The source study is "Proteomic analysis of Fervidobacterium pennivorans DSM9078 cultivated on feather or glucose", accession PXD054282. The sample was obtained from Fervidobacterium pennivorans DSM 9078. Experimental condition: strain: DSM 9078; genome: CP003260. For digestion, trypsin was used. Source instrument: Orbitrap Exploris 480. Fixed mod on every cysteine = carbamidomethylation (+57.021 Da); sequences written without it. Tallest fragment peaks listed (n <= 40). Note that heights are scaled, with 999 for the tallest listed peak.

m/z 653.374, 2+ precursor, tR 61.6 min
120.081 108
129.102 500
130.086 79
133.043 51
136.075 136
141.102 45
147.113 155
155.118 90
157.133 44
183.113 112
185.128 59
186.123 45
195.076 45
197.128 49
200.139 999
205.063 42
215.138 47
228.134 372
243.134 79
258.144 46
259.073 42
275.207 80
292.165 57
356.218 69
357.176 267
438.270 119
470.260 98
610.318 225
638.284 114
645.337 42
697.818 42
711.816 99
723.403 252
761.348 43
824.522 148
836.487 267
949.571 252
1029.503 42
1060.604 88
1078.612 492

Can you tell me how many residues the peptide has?
It contains 11 residues.

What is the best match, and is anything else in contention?
NIELLLGDYKK (99%)

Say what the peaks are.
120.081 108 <none>
129.102 500 <y1-H2O>
130.086 79 <y1-NH3>
133.043 51 <none>
136.075 136 <Y immonium>
141.102 45 <none>
147.113 155 <y1>
155.118 90 <none>
157.133 44 <none>
183.113 112 <none>
185.128 59 <none>
186.123 45 <none>
195.076 45 <none>
197.128 49 <none>
200.139 999 <a2>
205.063 42 <none>
215.138 47 <int IE-CO>
228.134 372 <b2>
243.134 79 <int IE>
258.144 46 <none>
259.073 42 <none>
275.207 80 <y2>
292.165 57 <int YK>
356.218 69 <int IEL>
357.176 267 <b3>
438.270 119 <y3>
470.260 98 <b4>
610.318 225 <y5>
638.284 114 <none>
645.337 42 <none>
697.818 42 <none>
711.816 99 <none>
723.403 252 <y6>
761.348 43 <none>
824.522 148 <none>
836.487 267 <y7>
949.571 252 <y8>
1029.503 42 <none>
1060.604 88 <y9-H2O>
1078.612 492 <y9>

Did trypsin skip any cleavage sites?
Missed sites: 1, after K10.

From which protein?
Efflux protein, MATE family (Ferpe_0270, H9UA68), residues 15 to 25.